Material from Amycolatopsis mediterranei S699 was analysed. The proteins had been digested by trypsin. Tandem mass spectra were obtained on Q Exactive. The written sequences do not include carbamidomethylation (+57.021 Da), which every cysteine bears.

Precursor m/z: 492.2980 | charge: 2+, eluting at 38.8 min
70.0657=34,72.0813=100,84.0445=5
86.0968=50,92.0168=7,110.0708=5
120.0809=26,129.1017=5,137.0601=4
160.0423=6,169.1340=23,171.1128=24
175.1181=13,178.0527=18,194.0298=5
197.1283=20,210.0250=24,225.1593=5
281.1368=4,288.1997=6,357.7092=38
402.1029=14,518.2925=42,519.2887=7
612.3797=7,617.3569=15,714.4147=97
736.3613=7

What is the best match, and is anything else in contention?
LGVPVTELR
Certainty: confident
Not ruled out: nothing close

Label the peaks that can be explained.
imm(P): 70.0657
imm(V): 72.0813
imm(E-H2O): 84.0445
imm(L/I): 86.0968
int VP-CO: 169.1340
b_2: 171.1128
y_1: 175.1181
int VP: 197.1283
y_2: 288.1997
y_6++: 357.7092
y_4: 518.2925
y_5: 617.3569
y_6: 714.4147